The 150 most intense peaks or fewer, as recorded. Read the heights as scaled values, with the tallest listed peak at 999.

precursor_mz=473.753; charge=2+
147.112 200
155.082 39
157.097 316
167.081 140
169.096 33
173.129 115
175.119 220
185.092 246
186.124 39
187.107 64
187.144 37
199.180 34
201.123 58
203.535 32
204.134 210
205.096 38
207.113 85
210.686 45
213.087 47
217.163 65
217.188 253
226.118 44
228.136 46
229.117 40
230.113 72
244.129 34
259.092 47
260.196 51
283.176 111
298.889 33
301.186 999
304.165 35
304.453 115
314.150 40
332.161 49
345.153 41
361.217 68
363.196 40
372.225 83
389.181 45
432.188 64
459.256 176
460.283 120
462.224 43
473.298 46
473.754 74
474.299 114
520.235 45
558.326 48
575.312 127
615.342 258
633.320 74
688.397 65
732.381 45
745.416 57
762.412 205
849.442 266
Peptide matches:
#1 PSFGVSAPGK - 99%
Modified residues: none; Theoretical neutral mass: 945.4920 Da; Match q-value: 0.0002; From protein: Protein AHNAK2 (AHNAK2, Q8IVF2); Taxon: Homo sapiens; Peptide ends: one end was not made by the enzyme
Fragment annotation: 147.112: y1, 155.082: int(PG), 157.097: a2, 167.081: b2-H2O, 169.096: int(AP), 185.092: b2, 186.124: y2-H2O, 187.107: y2-NH3, 204.134: y2, 205.096: int(FG), 226.118: int(APG), 244.129: int(GVS), 283.176: y3-H2O, 301.186: y3, 304.165: a3, 314.150: b3-H2O, 332.161: b3, 372.225: y4, 389.181: b4, 459.256: y5, 473.754: p 2+, 558.326: y6, 615.342: y7, 762.412: y8, 849.442: y9

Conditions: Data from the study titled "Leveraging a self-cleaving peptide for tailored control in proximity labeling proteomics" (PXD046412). Sample species: Homo sapiens. The study tests a T2A self-cleaving peptide and a non-cleavable mutant as matched controls for TurboID proximity labeling, so that the protein of interest is present in both experimental and control setups. It is applied to find interactors of the glucocorticoid receptor and the SARS-CoV-2 nucleocapsid and NSP7 proteins in doxycycline-inducible human cells. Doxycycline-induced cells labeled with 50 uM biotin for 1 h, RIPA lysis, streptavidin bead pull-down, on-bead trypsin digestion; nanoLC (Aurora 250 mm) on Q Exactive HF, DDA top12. Experimental condition: material: cells; extract: streptavidin pull-down of biotinylated proteins. The proteins had been digested by trypsin. The peptides were measured on Q Exactive HF. Fragment m/z values are singly charged equivalents where a charge could be assigned, and as recorded otherwise.